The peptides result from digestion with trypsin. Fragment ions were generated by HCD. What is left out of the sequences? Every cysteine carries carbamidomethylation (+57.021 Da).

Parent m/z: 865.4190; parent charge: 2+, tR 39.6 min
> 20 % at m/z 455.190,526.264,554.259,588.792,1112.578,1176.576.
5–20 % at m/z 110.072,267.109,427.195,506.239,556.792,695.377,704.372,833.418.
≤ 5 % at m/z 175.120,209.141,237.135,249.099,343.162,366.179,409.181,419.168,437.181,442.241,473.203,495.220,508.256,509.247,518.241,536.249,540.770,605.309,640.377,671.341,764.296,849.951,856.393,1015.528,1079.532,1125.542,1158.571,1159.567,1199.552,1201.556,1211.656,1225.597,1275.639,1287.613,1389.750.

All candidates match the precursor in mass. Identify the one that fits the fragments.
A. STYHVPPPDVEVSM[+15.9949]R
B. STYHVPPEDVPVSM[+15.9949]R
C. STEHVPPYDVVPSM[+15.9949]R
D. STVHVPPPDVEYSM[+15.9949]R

Candidate C: STEHVPPYDVVPSM[+15.9949]R. A count of matched b and y ions gives 3 for A, 6 for B, 12 for C and 3 for D.

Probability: 99%
Ion assignments: 175.120 y1, 409.181 y3, 506.239 y4, 605.309 y5, 704.372 y6, 1079.532 y9, 1176.576 y10, 588.792 y10 2+, 1275.639 y11, 455.190 b4, 554.259 b5, 1125.542 b10, 442.241 y4-CH4SO, 640.377 y6-CH4SO, 1015.528 y9-CH4SO, 1112.578 y10-CH4SO, 1158.571 y10-H2O, 1159.567 y10-NH3, 556.792 y10-CH4SO 2+, 437.181 b4-H2O, 536.249 b5-H2O, 427.195 a4, 526.264 a5, 833.418 precursor-CH4SO 2+, 209.141 int HV-CO, 237.135 int HV, 249.099 int EH-H2O, 267.109 int EH, 366.179 int EHV, 473.203 int PPYD, 671.341 int PPYDVV, 110.072 immonium H